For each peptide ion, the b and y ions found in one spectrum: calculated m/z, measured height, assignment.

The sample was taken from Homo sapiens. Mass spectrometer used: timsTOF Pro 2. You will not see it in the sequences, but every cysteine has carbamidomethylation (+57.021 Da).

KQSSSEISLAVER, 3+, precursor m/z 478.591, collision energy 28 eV
257.161 Th, 79 = b2
304.162 Th, 75 = y2
344.193 Th, 168 = b3
403.230 Th, 236 = y3
431.225 Th, 89 = b4
474.267 Th, 999 = y4
502.275 Th, 87 = y9++
518.257 Th, 132 = b5
587.351 Th, 610 = y5
647.299 Th, 473 = b6
674.383 Th, 932 = y6
760.384 Th, 271 = b7
787.467 Th, 91 = y7
847.416 Th, 105 = b8

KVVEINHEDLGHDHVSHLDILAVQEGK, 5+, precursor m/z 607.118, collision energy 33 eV
342.208 Th, 539 = b6++
429.258 Th, 470 = y8++
461.235 Th, 999 = y4
532.772 Th, 881 = b9++
560.304 Th, 529 = y5
569.366 Th, 431 = b5
631.341 Th, 803 = y6
744.425 Th, 852 = y7
857.509 Th, 450 = y8
899.466 Th, 588 = y16++
972.536 Th, 715 = y9
1064.537 Th, 401 = b9
1222.679 Th, 588 = y11
1486.729 Th, 460 = b13

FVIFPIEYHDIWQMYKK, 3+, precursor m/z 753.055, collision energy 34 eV
247.144 Th, 329 = b2
275.208 Th, 113 = y2
349.189 Th, 43 = y5++
360.228 Th, 177 = b3
438.271 Th, 99 = y3
498.770 Th, 61 = y7++
507.297 Th, 113 = b4
556.284 Th, 83 = y8++
569.312 Th, 67 = y4
604.349 Th, 51 = b5
624.813 Th, 109 = y9++
697.370 Th, 100 = y5
706.345 Th, 54 = y10++
770.866 Th, 184 = y11++
827.408 Th, 53 = y12++
875.935 Th, 999 = y13++
883.449 Th, 128 = y6
949.469 Th, 363 = y14++
996.534 Th, 87 = y7
1006.011 Th, 361 = y15++
1055.545 Th, 115 = y16++
1056.027 Th, 113 = b16++
1111.560 Th, 38 = y8
1248.619 Th, 63 = y9
1411.683 Th, 18 = y10
1540.725 Th, 51 = y11

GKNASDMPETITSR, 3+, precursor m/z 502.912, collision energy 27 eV
363.199 Th, 673 = y3
371.204 Th, 866 = b4
458.236 Th, 489 = b5
476.283 Th, 642 = y4
573.263 Th, 479 = b6
577.330 Th, 520 = y5
704.303 Th, 581 = b7
706.373 Th, 673 = y6
803.426 Th, 999 = y7
930.399 Th, 601 = b9

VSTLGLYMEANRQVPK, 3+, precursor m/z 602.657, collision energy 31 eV
244.166 Th, 458 = y2
343.234 Th, 465 = y3
458.261 Th, 214 = b5
471.262 Th, 503 = y8++
536.782 Th, 694 = y9++
618.314 Th, 732 = y10++
627.394 Th, 168 = y5
674.856 Th, 999 = y11++
703.366 Th, 694 = y12++
741.437 Th, 397 = y6
759.909 Th, 473 = y13++
810.432 Th, 602 = y14++
812.474 Th, 336 = y7
830.430 Th, 640 = b15++
853.948 Th, 694 = y15++
941.516 Th, 496 = y8
1072.557 Th, 359 = y9
1235.620 Th, 549 = y10
1348.704 Th, 496 = y11
1463.731 Th, 244 = b13

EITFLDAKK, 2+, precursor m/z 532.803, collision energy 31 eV
275.208 Th, 286 = y2
346.245 Th, 397 = y3
461.272 Th, 331 = y4
574.356 Th, 999 = y5
721.424 Th, 633 = y6
822.472 Th, 602 = y7
935.556 Th, 95 = y8

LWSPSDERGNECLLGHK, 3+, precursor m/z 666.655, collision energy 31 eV
284.172 Th, 821 = y2
300.171 Th, 999 = b2
656.825 Th, 523 = y11++
757.854 Th, 784 = y13++
806.381 Th, 551 = y14++
849.897 Th, 971 = y15++
942.937 Th, 672 = y16++

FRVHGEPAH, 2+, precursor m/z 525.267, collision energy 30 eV
304.177 Th, 528 = b2
324.167 Th, 632 = y3
403.245 Th, 316 = b3
510.231 Th, 52 = y5
540.304 Th, 511 = b4
597.326 Th, 425 = b5
647.290 Th, 321 = y6
726.368 Th, 999 = b6
746.358 Th, 63 = y7
823.421 Th, 264 = b7
894.458 Th, 413 = b8

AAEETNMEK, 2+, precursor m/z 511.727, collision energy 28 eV
276.155 Th, 714 = y2
407.196 Th, 836 = y3
502.214 Th, 816 = b5
521.239 Th, 887 = y4
616.257 Th, 92 = b6
622.286 Th, 979 = y5
751.329 Th, 744 = y6
880.372 Th, 999 = y7
951.409 Th, 449 = y8

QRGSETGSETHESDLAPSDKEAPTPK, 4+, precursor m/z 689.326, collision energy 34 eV
244.166 Th, 263 = y2
345.213 Th, 222 = y3
429.220 Th, 129 = b4
442.266 Th, 402 = y4
466.707 Th, 397 = b9++
486.753 Th, 150 = y9++
513.303 Th, 115 = y5
535.280 Th, 370 = y10++
558.263 Th, 238 = b5
570.798 Th, 161 = y11++
585.760 Th, 164 = b11++
642.346 Th, 257 = y6
650.282 Th, 183 = b12++
684.854 Th, 88 = y13++
716.332 Th, 55 = b7
728.370 Th, 134 = y14++
751.311 Th, 999 = b14++
770.441 Th, 285 = y7
803.364 Th, 60 = b8
807.853 Th, 320 = b15++
843.372 Th, 312 = b16++
861.421 Th, 137 = y16++
885.468 Th, 66 = y8
891.898 Th, 203 = b17++
911.945 Th, 309 = y17++
932.407 Th, 266 = b9
972.500 Th, 118 = y9
992.928 Th, 252 = b19++
1033.454 Th, 222 = b10
1069.552 Th, 99 = y10
1140.589 Th, 131 = y11
1157.015 Th, 90 = b22++